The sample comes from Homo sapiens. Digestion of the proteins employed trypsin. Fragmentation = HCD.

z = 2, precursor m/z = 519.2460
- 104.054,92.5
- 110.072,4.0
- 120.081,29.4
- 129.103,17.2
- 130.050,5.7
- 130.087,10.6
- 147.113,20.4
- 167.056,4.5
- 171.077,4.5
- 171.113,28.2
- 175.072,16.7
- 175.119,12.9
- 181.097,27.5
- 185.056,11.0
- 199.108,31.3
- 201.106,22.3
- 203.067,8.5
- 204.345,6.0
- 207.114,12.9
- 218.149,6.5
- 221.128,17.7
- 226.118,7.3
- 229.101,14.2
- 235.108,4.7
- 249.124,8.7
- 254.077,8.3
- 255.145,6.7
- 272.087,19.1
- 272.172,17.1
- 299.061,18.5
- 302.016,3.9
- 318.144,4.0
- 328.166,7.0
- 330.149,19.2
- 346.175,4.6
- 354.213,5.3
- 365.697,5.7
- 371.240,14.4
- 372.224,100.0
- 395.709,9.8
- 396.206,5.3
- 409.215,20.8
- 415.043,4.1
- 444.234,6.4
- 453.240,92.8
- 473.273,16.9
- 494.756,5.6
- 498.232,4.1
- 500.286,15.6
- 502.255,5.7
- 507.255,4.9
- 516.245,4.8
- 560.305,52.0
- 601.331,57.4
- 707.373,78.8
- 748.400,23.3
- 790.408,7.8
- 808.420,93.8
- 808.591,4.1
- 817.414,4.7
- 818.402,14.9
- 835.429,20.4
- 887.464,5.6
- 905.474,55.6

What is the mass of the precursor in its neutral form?
From (m/z − 1.00728) × 2 we get 1036.477 Da.

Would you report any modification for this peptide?
The answer is no.

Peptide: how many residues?
The peptide is 9 residues long.

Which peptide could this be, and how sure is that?
- DSSFTEVPR, 90%

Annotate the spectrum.
601.331 = y5, 120.081 = Imm-F, 748.400 = y6, 409.215 = y7-H2O++, 835.429 = y7, 272.087 = b3-H2O, 272.172 = y2, 175.072 = a2, 500.286 = y4, 818.402 = y7-NH3, 371.240 = y3, 175.119 = y1, 185.056 = b2-H2O, 203.067 = b2, 255.145 = y2-NH3, 365.697 = y6-H2O++, 354.213 = y3-NH3, 817.414 = y7-H2O